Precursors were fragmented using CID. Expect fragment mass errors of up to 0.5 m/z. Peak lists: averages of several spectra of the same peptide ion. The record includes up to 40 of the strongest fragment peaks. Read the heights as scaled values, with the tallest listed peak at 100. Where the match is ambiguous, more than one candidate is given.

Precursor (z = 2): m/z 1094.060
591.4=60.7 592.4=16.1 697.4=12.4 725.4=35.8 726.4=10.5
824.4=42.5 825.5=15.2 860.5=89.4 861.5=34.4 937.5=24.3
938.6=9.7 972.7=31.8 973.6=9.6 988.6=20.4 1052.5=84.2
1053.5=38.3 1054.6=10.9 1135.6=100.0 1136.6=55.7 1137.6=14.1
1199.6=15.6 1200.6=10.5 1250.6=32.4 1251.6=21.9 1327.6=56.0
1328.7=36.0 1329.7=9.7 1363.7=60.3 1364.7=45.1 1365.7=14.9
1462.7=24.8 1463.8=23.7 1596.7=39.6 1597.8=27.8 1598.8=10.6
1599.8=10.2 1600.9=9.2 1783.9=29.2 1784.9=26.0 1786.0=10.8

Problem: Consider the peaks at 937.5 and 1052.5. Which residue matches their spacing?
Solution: The gap equals 115.0 and corresponds to aspartate (D), which has a residue mass of 115.0.

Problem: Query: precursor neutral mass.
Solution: 2186.105 Da, the result of (m/z minus 1.00728) times 2.

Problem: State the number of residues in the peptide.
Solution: It has 18 residues.

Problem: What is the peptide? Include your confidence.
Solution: [+144.1021]-VC[+57.0215]PSHVLDFQPGDAFVVR (confidence 0.99)

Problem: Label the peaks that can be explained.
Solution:
- 591.4: y5
- 592.4: y5 isotope
- 697.4: a5
- 725.4: b5
- 726.4: b5 isotope
- 824.4: b6
- 825.5: b6 isotope
- 860.5: y8
- 861.5: y8 isotope
- 937.5: b7
- 938.6: b7 isotope
- 972.7: y17²⁺
- 988.6: y9
- 1052.5: b8
- 1053.5: b8 isotope
- 1135.6: y10
- 1136.6: y10 isotope
- 1199.6: b9
- 1200.6: b9 isotope
- 1250.6: y11
- 1251.6: y11 isotope
- 1327.6: b10
- 1328.7: b10 isotope
- 1363.7: y12
- 1364.7: y12 isotope
- 1462.7: y13
- 1463.8: y13 isotope
- 1596.7: b13
- 1597.8: b13 isotope
- 1599.8: y14
- 1600.9: y14 isotope
- 1783.9: y16
- 1784.9: y16 isotope

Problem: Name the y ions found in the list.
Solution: y5, y8, y9, y10, y11, y12, y13, y14, y16 and y17.

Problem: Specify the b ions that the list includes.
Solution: b5, b6, b7, b8, b9, b10 and b13.

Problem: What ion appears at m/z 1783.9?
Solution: mz=1783.9; ion=y16; description=the last 16 residues (PSHVLDFQPGDAFVVR), charge 1+